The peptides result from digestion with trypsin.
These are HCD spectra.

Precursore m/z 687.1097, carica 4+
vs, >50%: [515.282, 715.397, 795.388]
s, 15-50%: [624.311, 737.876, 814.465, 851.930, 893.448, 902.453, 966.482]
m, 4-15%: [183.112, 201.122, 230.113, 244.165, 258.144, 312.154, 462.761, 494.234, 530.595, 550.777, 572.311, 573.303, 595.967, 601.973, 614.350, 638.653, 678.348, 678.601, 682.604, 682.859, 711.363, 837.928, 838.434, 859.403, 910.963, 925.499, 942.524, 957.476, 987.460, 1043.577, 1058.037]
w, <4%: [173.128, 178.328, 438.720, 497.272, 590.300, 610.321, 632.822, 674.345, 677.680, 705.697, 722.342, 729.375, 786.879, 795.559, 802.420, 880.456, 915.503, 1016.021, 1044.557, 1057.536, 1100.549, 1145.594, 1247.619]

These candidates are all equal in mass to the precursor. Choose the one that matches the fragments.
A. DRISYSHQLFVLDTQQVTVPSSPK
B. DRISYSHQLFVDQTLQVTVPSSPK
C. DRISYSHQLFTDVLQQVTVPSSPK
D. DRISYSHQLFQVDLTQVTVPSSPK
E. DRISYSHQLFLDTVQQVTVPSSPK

It is D, DRISYSHQLFQVDLTQVTVPSSPK.

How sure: high
Peak identities: internal IS-CO (173.128), internal IS-H2O (183.112), internal IS (201.122), internal TQ (230.113), y2 (244.165), y5^2+ (258.144), y9-H2O^2+ (462.761), b8^2+ (494.234), y5-H2O (497.272), y5 (515.282), b13^3+ (530.595), b9^2+ (550.777), b15^3+ (601.973), y6 (614.350), b10^2+ (624.311), b17^3+ (677.680), precursor-H2O^4+ (682.604), precursor-NH3^4+ (682.859), b18^3+ (711.363), y7 (715.397), b6 (722.342), b12^2+ (737.876), b13-NH3^2+ (786.879), b13^2+ (795.388), y8 (814.465), b14^2+ (851.930), b7 (859.403), b15-H2O^2+ (893.448), b15^2+ (902.453), y9-NH3 (925.499), y9 (942.524), b16-H2O^2+ (957.476), b16^2+ (966.482), b8 (987.460), b17^2+ (1016.021), y10 (1043.577), b18-H2O^2+ (1057.536), b18-H2O^2+ isotope (1058.037), b9 (1100.549), b10 (1247.619)